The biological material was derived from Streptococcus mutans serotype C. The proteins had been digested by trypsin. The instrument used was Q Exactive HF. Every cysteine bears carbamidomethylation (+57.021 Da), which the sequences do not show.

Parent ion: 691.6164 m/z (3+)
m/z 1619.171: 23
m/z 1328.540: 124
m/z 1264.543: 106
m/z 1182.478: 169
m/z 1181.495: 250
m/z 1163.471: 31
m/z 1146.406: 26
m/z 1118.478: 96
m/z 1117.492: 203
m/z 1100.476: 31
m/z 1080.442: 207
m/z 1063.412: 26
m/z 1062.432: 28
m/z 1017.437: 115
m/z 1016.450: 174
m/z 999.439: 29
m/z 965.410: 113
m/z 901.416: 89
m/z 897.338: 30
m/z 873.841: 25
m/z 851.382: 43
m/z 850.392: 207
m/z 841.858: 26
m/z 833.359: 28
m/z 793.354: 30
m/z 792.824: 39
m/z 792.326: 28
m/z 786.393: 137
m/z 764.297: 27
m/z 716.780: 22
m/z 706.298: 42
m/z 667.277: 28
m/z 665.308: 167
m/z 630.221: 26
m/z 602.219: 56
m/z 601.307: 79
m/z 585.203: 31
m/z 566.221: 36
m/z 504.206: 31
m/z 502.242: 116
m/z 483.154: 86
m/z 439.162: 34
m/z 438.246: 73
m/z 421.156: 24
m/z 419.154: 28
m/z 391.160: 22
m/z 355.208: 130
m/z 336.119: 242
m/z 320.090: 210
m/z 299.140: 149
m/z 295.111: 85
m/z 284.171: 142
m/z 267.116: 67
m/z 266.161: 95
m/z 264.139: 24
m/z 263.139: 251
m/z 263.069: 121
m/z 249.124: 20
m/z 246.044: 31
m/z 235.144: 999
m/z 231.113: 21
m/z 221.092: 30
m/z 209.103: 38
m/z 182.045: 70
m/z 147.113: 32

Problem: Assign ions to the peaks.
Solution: 147.113 y1, 209.103 internal AH, 221.092 internal YG, 231.113 internal FT-H2O, 235.144 a2, 249.124 internal FT, 263.069 internal DM[Oxidation], 263.139 b2, 266.161 y2-H2O, 267.116 internal M[Oxidation]F-CO, 284.171 y2, 295.111 internal M[Oxidation]F, 320.090 internal GDM[Oxidation], 336.119 internal YGD, 355.208 y3, 438.246 y4-CH4SO, 439.162 internal QYM[Oxidation], 483.154 internal YGDM[Oxidation], 502.242 y4, 601.307 y5-CH4SO, 665.308 y5, 786.393 y7-CH4SO, 793.354 y6, 833.359 y7-NH3, 850.392 y7, 897.338 y15-NH3^2, 901.416 y8-CH4SO, 965.410 y8, 1062.432 y9-H2O, 1063.412 y9-NH3, 1080.442 y9, 1117.492 y10-CH4SO, 1163.471 y10-H2O, 1181.495 y10, 1328.540 y11

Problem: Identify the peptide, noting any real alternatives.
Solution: VYYGDM[Oxidation]FTDDGQYM[Oxidation]AHK
ID confidence: 99%

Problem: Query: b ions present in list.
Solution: b2.

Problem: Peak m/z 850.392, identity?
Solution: m/z 850.392 is assigned as y7, that is, the last 7 residues (GQYMAHK), charge 1+.

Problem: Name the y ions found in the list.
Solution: y1, y2, y3, y4, y5, y6, y7, y8, y9, y10 and y11.

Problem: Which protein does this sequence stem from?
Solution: Glucosyltransferase-I (gtfB, P08987), residues 631 to 647; number of other genes with the same peptide: 1.